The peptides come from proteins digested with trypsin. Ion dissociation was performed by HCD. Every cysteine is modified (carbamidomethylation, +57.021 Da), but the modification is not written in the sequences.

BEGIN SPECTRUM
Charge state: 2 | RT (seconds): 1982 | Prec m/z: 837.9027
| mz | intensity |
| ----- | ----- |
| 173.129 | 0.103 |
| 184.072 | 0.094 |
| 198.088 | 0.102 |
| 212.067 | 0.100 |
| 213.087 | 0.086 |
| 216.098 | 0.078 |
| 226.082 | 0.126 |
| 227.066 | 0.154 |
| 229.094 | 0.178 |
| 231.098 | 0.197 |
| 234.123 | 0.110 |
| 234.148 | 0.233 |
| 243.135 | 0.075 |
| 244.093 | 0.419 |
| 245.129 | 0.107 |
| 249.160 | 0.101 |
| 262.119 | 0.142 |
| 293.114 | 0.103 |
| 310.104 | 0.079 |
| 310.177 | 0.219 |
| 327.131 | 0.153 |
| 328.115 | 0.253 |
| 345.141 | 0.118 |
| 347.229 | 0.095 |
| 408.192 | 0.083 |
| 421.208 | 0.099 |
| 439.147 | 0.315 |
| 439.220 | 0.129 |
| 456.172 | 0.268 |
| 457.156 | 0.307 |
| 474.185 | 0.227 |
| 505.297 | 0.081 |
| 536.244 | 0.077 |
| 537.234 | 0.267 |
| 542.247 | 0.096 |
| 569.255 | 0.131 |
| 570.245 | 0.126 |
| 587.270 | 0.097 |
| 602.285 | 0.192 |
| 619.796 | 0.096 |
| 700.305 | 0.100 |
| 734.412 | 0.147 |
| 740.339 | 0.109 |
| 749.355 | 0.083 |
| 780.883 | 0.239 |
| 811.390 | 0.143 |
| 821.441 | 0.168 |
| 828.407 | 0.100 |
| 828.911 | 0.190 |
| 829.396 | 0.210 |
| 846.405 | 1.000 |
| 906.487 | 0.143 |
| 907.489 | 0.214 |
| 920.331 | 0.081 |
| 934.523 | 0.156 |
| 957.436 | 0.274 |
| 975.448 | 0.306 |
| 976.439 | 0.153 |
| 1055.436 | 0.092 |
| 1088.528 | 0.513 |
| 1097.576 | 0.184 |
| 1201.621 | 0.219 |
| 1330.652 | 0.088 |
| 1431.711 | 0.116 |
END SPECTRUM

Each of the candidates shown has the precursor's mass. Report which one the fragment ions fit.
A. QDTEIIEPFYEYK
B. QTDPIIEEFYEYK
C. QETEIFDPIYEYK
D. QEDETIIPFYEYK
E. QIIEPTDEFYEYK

QDTEIIEPFYEYK (A). Totals of matched b and y ions: 15 for A, 6 for B, 3 for C, 6 for D and 4 for E.

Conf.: very high, 99%
Peak annotations:
213.087 → int(TE-H2O)
216.098 → a2+
226.082 → b2-H2O+
227.066 → b2-NH3+
231.098 → int(TE)
243.135 → int(EI)
244.093 → b2+
245.129 → int(PF)
293.114 → int(YE)
310.177 → y2+
327.131 → b3-H2O+
328.115 → b3-NH3+
345.141 → b3+
408.192 → int(PFY)
421.208 → y3-H2O+
439.220 → y3+
456.172 → b4-H2O+
457.156 → b4-NH3+
474.185 → b4+
537.234 → int(EPFY)
569.255 → b5-H2O+
570.245 → b5-NH3+
587.270 → b5+
602.285 → y4+
700.305 → int(PFYEY)
749.355 → y5+
811.390 → b7-H2O+
829.396 → b7+
846.405 → y6+
957.436 → y7-H2O+
975.448 → y7+
1088.528 → y8+
1201.621 → y9+
1330.652 → y10+
1431.711 → y11+